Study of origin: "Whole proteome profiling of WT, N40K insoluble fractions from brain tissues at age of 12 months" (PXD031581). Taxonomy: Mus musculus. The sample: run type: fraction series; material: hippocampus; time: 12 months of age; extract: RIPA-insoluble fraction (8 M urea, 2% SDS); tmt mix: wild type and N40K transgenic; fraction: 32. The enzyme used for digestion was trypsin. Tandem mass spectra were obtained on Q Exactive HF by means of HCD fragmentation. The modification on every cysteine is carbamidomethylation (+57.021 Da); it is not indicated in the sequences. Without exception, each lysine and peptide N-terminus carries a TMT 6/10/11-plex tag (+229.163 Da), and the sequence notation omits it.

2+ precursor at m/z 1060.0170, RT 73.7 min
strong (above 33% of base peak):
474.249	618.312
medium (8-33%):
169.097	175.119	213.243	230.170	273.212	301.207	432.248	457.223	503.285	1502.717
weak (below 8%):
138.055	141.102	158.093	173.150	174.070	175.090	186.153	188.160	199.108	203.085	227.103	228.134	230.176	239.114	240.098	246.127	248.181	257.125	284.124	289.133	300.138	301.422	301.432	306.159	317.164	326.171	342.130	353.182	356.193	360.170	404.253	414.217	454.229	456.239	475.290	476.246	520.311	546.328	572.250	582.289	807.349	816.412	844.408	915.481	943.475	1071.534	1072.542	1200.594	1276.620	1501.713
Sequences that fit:
* AMADPEVQQIMSDPAMR, probability 99%
Share of listed intensity explained: 86%
Cleavages seen: 11 of 16
From protein: Stress-induced-phosphoprotein 1 (Stip1, Q60864)
Location: 489-505
Protein's organism: Mus musculus
Order not fixed by the main ion series: P5-E6, Q9-I10, M11-D13, P14-A15
Labelled peaks: 175.119 (y1); 306.159 (y2); 474.249 (y4); 807.349 (y7); 1501.713 (y13); 301.207 (b1); 432.248 (b2); 503.285 (b3); 618.312 (b4); 844.408 (b6); 943.475 (b7); 1071.534 (b8); 158.093 (y1-NH3); 289.133 (y2-NH3); 360.170 (y3-NH3); 456.239 (y4-H2O); 457.223 (y4-NH3); 572.250 (y5-NH3); 273.212 (a1); 404.253 (a2); 475.290 (a3); 816.412 (a6); 915.481 (a7); 141.102 (int PA-CO); 169.097 (int PA); 175.090 (int MA-CO); 199.108 (int PE-CO); 203.085 (int MA); 227.103 (int PE); 228.134 (int VQ); 257.125 (int QQ); 284.124 (int ADP); 300.138 (int PAM); 326.171 (int PEV); 342.130 (int DPE); 356.193 (int VQQ); 454.229 (int PEVQ); 582.289 (int PEVQQ); 230.170 (intact tag); 1072.542 (b8 M+1)